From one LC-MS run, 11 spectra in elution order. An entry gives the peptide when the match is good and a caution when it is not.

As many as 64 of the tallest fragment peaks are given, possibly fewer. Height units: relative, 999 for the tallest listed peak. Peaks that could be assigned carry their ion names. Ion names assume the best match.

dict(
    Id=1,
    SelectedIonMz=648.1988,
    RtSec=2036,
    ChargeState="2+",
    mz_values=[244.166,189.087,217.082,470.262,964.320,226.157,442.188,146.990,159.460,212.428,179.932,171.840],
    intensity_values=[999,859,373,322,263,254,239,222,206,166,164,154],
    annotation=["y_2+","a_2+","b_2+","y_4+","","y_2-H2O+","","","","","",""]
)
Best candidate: SEC[+57.0215]DS[+79.9663]S[+79.9663]PEPK
Conf.: highly likely, 85%
Also possible: none close
Bonds covered: 3 of 9
Organism: Homo sapiens
Order not shown by the fragments: S1-E2, C3-S6, P7-E8, P9-K10

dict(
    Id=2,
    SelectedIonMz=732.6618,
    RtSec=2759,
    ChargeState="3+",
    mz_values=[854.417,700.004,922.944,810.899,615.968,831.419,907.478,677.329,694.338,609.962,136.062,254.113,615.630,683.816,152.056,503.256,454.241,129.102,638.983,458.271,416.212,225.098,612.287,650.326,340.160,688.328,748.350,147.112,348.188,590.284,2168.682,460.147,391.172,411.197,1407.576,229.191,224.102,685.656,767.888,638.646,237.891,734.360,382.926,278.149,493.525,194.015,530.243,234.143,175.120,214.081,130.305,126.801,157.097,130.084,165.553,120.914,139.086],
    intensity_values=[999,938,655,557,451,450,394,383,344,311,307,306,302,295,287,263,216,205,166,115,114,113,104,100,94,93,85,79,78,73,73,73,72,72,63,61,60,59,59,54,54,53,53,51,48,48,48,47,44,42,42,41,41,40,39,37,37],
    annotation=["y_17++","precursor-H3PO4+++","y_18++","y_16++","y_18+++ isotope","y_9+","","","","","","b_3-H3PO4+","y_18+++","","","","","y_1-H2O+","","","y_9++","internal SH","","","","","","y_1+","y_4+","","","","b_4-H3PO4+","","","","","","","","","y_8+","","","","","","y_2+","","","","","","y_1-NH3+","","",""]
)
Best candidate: S[+79.9663]PSHSSSNRPFTPPTSTGGSK
Conf.: highly likely, 85%
Also possible: none close
Bonds covered: 8 of 20
Organism: Homo sapiens
Order not shown by the fragments: S1-S3, S6-T12, P14-T17

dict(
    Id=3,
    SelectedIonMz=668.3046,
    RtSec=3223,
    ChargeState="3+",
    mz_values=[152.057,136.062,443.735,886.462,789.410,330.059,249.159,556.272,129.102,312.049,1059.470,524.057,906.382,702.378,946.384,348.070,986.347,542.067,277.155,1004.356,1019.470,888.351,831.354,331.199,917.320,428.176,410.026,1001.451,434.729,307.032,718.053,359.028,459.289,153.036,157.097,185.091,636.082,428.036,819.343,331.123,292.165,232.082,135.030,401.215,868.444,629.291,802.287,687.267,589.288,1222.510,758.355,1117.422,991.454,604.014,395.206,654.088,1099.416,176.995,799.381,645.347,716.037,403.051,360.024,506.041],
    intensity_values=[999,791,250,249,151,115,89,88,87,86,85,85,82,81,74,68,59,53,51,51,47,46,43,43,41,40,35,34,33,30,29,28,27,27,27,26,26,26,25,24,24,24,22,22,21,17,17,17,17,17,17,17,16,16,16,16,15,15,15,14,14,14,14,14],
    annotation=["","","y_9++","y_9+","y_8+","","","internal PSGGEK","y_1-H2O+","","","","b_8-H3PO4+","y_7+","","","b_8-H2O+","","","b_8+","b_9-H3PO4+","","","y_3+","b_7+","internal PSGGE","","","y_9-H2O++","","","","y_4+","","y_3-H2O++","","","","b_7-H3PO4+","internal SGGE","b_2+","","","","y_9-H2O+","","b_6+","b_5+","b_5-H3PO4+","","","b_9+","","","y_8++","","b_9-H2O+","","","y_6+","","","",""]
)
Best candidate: KYS[+79.9663]EVDDSLPSGGEKPSK
Conf.: almost certain, 99%
Also possible: none close
Bonds covered: 11 of 17
Organism: Homo sapiens
Order not shown by the fragments: K1-Y2, S3-V5, G13-E14, P16-K18

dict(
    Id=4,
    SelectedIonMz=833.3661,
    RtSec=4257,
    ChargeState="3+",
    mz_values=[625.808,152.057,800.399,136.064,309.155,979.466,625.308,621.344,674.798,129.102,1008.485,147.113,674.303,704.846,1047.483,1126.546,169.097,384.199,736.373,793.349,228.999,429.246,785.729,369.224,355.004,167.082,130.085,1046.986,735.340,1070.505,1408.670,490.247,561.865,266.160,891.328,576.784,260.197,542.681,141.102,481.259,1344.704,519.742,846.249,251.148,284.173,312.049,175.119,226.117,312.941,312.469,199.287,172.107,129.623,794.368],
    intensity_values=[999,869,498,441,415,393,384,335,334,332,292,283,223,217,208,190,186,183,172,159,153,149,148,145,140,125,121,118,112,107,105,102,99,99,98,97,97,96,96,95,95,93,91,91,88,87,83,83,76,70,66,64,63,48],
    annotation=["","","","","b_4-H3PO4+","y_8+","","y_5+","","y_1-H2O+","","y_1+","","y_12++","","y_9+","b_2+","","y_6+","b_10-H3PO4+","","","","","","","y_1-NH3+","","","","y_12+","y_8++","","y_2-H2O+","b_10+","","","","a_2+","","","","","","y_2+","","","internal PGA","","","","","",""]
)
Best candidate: APAS[+79.9663]PGAGSDAQGPQFGWDHSLHK
Conf.: highly likely, 85%
Also possible: none close
Bonds covered: 9 of 23
Organism: Homo sapiens
Order not shown by the fragments: A1-P2, A3-D10, A11-Q12, G13-Q15, G17-W18, H20-L22

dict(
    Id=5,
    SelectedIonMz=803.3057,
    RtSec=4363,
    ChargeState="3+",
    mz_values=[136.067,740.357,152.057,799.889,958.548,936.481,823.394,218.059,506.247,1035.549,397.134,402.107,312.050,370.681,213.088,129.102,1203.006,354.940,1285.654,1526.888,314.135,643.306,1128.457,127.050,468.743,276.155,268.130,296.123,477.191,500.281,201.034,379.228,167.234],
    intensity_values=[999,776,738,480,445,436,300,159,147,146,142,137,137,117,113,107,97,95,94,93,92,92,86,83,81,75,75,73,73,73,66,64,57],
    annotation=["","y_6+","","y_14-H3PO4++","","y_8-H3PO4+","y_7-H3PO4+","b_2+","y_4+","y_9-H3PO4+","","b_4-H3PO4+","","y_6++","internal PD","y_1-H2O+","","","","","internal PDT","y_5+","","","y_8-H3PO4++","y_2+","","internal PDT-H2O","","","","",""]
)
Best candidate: GC[+57.0215]DS[+79.9663]PDPDTSYVLT[+79.9663]PHTEEK
Conf.: almost certain, 99%
Also possible: none close
Bonds covered: 5 of 19
Organism: Homo sapiens
Order not shown by the fragments: G1-C2, D3-T14, T17-E18, E19-K20

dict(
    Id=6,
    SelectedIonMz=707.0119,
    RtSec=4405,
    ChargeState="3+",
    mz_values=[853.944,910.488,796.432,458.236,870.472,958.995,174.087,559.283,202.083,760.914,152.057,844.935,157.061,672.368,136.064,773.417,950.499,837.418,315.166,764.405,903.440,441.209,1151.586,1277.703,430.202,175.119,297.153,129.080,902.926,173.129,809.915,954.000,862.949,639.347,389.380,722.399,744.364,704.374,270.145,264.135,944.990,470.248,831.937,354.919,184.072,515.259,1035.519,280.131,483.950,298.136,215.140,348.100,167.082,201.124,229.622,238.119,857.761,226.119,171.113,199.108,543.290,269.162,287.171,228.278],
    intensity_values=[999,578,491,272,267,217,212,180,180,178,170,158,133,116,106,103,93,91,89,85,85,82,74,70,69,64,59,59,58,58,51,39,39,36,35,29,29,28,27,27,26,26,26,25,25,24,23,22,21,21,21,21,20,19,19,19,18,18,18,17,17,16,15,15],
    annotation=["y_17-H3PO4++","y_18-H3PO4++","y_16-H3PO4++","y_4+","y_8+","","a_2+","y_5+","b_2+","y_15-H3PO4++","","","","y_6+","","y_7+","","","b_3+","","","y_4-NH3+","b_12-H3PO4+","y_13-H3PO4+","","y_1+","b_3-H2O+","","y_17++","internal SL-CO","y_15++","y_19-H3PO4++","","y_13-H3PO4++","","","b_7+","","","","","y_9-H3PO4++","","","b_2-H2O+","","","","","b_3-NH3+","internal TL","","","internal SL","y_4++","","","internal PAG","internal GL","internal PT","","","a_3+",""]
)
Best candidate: NSLDASRPAGLS[+79.9663]PTLTPGER
Conf.: almost certain, 99%
Also possible: none close
Bonds covered: 10 of 19
Organism: Homo sapiens
Order not shown by the fragments: N1-S2, D4-A5, S6-R7, P8-S12, P17-E19

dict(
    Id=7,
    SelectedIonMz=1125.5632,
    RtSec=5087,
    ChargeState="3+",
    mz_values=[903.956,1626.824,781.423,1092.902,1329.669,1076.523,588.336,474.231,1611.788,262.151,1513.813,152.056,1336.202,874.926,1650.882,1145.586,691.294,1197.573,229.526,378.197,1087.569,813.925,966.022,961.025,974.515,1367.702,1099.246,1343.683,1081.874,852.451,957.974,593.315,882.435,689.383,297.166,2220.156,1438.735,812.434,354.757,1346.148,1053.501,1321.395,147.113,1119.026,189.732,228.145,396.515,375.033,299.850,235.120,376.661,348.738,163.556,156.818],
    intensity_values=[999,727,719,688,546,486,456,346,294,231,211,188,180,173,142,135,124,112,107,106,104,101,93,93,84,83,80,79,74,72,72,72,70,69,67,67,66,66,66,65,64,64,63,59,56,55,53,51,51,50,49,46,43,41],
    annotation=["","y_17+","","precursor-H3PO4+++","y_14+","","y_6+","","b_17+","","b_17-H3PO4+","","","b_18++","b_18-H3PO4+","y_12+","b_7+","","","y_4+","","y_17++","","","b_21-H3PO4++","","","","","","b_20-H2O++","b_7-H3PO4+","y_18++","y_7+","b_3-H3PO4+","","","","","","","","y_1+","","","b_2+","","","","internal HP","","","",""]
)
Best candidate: RAS[+79.9663]AGPAPGPVVTAEGLHPSLPSPTGNSTPLGSSK
Conf.: highly likely, 90%
Also possible: none close
Bonds covered: 10 of 34
Organism: Homo sapiens
Order not shown by the fragments: R1-A2, S3-A7, P8-L17, P19-L21, P22-S23, P24-S28, P30-L31, G32-S34

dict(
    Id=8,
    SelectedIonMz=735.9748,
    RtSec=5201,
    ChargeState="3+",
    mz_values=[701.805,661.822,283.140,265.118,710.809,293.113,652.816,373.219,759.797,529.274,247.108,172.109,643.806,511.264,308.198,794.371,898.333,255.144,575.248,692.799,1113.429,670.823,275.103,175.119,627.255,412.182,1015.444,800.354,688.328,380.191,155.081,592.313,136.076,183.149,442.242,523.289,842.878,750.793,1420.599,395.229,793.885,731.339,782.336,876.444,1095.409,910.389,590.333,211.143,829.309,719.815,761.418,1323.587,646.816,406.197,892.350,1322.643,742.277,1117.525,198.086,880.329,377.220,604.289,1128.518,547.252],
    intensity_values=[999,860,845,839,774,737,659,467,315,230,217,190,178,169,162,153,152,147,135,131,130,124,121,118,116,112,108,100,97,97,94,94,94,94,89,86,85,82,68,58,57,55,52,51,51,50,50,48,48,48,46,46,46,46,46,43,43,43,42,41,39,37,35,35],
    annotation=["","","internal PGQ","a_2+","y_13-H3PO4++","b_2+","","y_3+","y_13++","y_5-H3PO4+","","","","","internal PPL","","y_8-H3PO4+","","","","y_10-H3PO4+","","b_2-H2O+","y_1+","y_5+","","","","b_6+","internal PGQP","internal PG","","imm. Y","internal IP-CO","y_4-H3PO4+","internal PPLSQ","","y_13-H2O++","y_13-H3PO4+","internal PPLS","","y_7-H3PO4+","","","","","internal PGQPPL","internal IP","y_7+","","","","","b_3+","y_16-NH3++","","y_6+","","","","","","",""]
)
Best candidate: EYIPGQPPLSQS[+79.9663]SDSS[+79.9663]PTR
Conf.: highly likely, 90%
Also possible: EYIPGQPPLS[+79.9663]QSSDSS[+79.9663]PTR (less likely, 5%)
Bonds covered: 8 of 18
Organism: Homo sapiens
Order not shown by the fragments: E1-Y2, P4-Q6, P7-S12, S15-S16, P17-T18

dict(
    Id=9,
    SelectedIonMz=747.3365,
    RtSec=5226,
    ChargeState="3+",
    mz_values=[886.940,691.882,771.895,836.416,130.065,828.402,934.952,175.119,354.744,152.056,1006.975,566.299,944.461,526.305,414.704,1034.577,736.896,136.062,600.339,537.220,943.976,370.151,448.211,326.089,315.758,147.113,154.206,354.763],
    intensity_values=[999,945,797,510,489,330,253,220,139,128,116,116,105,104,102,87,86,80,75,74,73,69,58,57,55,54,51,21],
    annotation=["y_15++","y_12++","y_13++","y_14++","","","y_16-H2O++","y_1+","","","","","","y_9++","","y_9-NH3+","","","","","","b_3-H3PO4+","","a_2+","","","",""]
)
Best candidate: S[+79.9663]WNTEC[+57.0215]PSFPGERPLQVR
Conf.: highly likely, 90%
Also possible: none close
Bonds covered: 6 of 17
Organism: Homo sapiens
Order not shown by the fragments: S1-N3, P7-F9, P10-V17

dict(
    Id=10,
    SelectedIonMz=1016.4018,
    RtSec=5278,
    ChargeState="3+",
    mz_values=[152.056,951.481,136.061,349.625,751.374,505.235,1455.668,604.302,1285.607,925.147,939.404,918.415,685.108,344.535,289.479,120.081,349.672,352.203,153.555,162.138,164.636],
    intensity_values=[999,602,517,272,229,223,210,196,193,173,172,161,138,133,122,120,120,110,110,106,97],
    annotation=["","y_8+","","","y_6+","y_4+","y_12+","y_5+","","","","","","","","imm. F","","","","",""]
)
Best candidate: DNS[+79.9663]S[+79.9663]IDKEDNQSVC[+57.0215]SQESLFVENSR
Conf.: less likely, 15%
Also possible: DNS[+79.9663]SIDKEDNQS[+79.9663]VC[+57.0215]SQESLFVENSR (less likely, 15%); DNSS[+79.9663]IDKEDNQS[+79.9663]VC[+57.0215]SQESLFVENSR (less likely, 15%); DNS[+79.9663]SIDKEDNQSVC[+57.0215]S[+79.9663]QESLFVENSR (less likely, 5%)

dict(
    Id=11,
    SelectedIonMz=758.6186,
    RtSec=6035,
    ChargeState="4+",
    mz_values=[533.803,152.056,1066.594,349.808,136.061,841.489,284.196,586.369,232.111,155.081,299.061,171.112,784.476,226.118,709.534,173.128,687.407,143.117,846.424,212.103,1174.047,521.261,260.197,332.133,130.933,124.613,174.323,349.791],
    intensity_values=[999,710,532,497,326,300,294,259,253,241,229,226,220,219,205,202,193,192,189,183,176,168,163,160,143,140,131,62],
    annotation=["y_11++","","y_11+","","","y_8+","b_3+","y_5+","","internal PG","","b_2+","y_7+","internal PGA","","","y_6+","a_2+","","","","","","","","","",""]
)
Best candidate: GLLASDLNTDGDMRVT[+79.9663]PEPGAGPTQGLLR
Conf.: about even, 45%
Also possible: GLLAS[+79.9663]DLNTDGDMRVTPEPGAGPTQGLLR (less likely, 30%); GLLASDLNT[+79.9663]DGDMRVTPEPGAGPTQGLLR (less likely, 15%)
Organism: Homo sapiens

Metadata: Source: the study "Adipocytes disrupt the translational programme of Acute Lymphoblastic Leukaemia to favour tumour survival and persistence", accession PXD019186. Organism: Homo sapiens. Recorded for this sample: strain: Nalm-6; material: leukaemia cells isolated from co-culture; health: acute lymphoblastic leukaemia; medium: RPMI 1640 with 10% FBS; extract: phosphopeptides (TiO2 enrichment). The digest was prepared with trypsin. Note that the instrument was Q Exactive.